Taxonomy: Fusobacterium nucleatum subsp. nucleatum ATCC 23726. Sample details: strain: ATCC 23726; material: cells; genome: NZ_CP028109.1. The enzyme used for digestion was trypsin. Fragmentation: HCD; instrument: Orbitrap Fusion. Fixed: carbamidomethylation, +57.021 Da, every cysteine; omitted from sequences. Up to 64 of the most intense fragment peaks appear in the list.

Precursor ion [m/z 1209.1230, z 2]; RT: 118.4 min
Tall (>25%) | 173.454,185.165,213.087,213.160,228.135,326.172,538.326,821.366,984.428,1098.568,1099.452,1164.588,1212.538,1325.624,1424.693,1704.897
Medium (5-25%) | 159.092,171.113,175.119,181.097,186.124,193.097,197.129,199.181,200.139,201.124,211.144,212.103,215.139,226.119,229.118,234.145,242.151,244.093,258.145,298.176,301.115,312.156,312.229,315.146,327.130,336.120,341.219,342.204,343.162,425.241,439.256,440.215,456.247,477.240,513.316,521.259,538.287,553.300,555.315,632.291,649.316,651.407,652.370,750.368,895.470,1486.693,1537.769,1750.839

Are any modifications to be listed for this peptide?
None.

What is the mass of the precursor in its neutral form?
Take the m/z, subtract 1.00728, multiply what remains by 2, and you get 2416.231 Da.

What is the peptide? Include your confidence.
VLVENPDIIVIIDYGDQSAESK 0.99

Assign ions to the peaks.
a2 185.165, b2 213.160, y2 234.145, internal GDQ 301.115, b3 312.229, internal PDI 326.172, internal NPD 327.130, internal DYG 336.120, internal LVE 342.204, internal VEN 343.162, internal PDII 439.256, internal VENP 440.215, internal LVEN 456.247, y5 521.259, b5-NH3 538.287, internal PDIIV 538.326, b5 555.315, y6-NH3 632.291, y6 649.316, internal PDIIVI 651.407, b6 652.370, b7-NH3 750.368, y8 821.366, y9 984.428, y10 1099.452, y11 1212.538, y12 1325.624, y13 1424.693, y14 1537.769

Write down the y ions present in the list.
y2, y5, y6, y8, y9, y10, y11, y12, y13 and y14.

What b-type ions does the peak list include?
b2, b3, b5 and b6.

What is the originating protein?
Periplasmic binding protein (hmuT2, D5REC5), residues 213 to 234.

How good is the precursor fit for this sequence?
Compared with the calculated m/z (1209.1259), the error amounts to -2.4 ppm.